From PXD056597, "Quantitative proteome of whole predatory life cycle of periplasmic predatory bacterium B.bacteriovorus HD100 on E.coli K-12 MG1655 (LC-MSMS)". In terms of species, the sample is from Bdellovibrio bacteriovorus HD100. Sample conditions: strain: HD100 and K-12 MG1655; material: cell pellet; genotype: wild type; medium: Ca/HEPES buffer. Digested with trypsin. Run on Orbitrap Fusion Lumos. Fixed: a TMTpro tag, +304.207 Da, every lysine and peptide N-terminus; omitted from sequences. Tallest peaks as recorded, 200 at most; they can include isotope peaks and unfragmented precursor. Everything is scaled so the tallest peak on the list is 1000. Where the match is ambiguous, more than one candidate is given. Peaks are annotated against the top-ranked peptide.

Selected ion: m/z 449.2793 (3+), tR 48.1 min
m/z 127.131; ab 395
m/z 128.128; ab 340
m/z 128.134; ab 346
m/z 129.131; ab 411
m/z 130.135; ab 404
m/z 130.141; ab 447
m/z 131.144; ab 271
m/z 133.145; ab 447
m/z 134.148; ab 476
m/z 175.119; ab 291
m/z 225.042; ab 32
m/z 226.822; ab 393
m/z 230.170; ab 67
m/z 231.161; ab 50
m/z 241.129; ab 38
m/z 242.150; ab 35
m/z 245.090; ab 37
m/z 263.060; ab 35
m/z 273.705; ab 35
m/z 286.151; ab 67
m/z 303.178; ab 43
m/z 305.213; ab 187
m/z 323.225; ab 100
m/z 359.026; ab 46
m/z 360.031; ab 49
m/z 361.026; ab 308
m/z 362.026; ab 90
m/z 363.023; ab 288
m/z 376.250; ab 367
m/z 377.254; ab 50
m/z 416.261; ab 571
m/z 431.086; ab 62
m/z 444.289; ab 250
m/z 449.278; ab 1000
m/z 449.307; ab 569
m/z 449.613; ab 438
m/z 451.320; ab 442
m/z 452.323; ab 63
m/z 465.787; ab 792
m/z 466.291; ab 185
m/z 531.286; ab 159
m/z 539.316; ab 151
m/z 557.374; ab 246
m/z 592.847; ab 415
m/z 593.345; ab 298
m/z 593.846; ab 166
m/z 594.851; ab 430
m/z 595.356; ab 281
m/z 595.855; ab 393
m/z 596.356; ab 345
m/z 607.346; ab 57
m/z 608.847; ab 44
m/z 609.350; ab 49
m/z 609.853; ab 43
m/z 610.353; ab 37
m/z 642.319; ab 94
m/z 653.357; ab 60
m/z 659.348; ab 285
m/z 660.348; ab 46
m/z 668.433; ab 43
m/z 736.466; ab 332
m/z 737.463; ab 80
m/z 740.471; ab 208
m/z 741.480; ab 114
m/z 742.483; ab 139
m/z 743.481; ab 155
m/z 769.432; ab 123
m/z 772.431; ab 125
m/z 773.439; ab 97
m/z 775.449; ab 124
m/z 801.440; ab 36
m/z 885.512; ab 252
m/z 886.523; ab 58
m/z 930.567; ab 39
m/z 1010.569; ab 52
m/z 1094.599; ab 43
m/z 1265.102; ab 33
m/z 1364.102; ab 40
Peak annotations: 175.119 y1 | 303.178 y2 | 416.261 y3 | 531.286 y4 | 659.348 y5 | 772.431 y6 | 885.512 y7 | 231.161 b1²⁺ | 930.567 b5 | 465.787 b5²⁺ | 286.151 y2-NH3 | 642.319 y5-NH3 | 557.374 b2-NH3 | 449.278 precursor³⁺ | 305.213 tag ion | 127.131 tag reporter | 128.128 tag reporter | 128.134 tag reporter | 129.131 tag reporter | 130.135 tag reporter | 130.141 tag reporter | 131.144 tag reporter | 133.145 tag reporter | 134.148 tag reporter | 449.613 precursor³⁺ isotope | 466.291 b5²⁺ isotope | 660.348 y5 isotope | 773.439 y6 isotope
Suggested sequence: RLIQDIQR
ID confidence: 99%
Other candidates: none found
Mods: only the fixed ones
Elemental formula: C52[13C]7H105N17[15N]2O16
Monoisotopic mass: 1344.8162 Da
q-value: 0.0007
Protein match: histidine kinase (Bd3450, Q6MHT8)
Residues: 125-132
Taxon: Bdellovibrio bacteriovorus
Residues whose order the peaks leave open: none